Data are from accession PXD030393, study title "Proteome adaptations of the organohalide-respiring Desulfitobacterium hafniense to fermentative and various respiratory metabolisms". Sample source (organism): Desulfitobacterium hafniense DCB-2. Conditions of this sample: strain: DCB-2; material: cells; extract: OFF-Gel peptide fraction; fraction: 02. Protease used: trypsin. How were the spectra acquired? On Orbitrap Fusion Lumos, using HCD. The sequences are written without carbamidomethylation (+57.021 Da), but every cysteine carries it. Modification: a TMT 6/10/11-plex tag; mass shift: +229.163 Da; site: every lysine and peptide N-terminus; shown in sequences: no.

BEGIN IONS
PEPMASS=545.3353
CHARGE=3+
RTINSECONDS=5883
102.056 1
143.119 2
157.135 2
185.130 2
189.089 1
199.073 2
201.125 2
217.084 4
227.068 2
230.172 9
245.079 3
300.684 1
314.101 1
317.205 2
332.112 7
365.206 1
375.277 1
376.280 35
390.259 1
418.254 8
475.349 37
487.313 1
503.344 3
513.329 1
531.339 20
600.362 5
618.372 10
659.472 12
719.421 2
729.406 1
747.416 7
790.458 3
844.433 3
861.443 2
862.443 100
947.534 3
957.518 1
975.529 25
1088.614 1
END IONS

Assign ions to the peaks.
ion	m/z
y1	376.280
y2	475.349
y4	659.472
b1	317.205
b2	418.254
b3	531.339
b4	618.372
b5	747.416
b6	862.443
b7	975.529
b8	1088.614
b3-H2O	513.329
b4-H2O	600.362
b5-H2O	729.406
b6-H2O	844.433
b7-H2O	957.518
a2	390.259
a3	503.344
a5	719.421
a7	947.534
internal LA-CO	157.135
internal LA	185.130
internal SE-CO	189.089
internal SE-H2O	199.073
internal IS	201.125
internal SE	217.084
internal ED-H2O	227.068
internal ED	245.079
internal SED-H2O	314.101
internal SED	332.112
Imm-E	102.056
tag ion	230.172

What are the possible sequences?
1. STISEDLLAVK, almost certain, 99%

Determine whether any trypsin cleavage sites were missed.
None.

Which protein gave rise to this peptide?
Purine operon repressor, PurR (Dhaf_0089, B8FY53), residues 39 to 49.

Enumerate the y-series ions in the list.
y1, y2 and y4.